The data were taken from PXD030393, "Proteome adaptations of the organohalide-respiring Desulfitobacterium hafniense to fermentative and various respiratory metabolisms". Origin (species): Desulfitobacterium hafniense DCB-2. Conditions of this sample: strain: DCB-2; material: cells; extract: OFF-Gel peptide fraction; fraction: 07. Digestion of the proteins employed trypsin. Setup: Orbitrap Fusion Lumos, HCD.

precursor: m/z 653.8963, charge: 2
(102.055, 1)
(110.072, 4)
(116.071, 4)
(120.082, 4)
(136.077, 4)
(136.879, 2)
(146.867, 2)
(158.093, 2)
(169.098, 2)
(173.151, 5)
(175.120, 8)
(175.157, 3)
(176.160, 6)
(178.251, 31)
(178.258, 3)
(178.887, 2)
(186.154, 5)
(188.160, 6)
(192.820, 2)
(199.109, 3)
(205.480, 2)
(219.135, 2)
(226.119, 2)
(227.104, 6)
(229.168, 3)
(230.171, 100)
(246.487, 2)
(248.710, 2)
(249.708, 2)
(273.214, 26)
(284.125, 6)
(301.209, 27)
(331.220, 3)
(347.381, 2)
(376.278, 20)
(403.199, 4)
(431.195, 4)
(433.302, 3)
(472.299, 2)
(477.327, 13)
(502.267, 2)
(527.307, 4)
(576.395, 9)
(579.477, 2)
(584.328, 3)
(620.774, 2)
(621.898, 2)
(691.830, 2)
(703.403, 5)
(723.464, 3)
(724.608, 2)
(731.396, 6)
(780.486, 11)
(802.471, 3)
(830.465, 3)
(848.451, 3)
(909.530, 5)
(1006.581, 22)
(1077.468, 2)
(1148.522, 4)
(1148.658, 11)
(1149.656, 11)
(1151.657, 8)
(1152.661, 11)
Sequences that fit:
  (tmt)-APEGFVTK(tmt) (prob. 99%)
Elemental formula: C55[13C]8H101N11[15N]2O16; Cleavages seen: 7 of 7; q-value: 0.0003; Source protein: Pyruvate:ferredoxin oxidoreductase (Dhaf_0054, B8FY18); Measured neutral mass: 1305.778 Da; Cleavage: one end was not made by the enzyme; Order taken from the database: none
Ions assigned: whole tag = 230.171 | b(1)+ = 301.209 | a(1)+ = 273.214 | y(7)+ = 1006.581 | y(1)+ = 376.278 | y(2)+ = 477.327 | y(5)+ = 780.486 | y(3)+ = 576.395 | b(5)+ = 731.396 | internal PEG = 284.125 | a(5)+ = 703.403 | y(6)+ = 909.530 | imm F = 120.082 | b(3)+ = 527.307 | internal PEGF = 431.195 | y(4)+ = 723.464 | b(4)+ = 584.328 | a(6)+ = 802.471 | b(6)+ = 830.465 | imm E = 102.055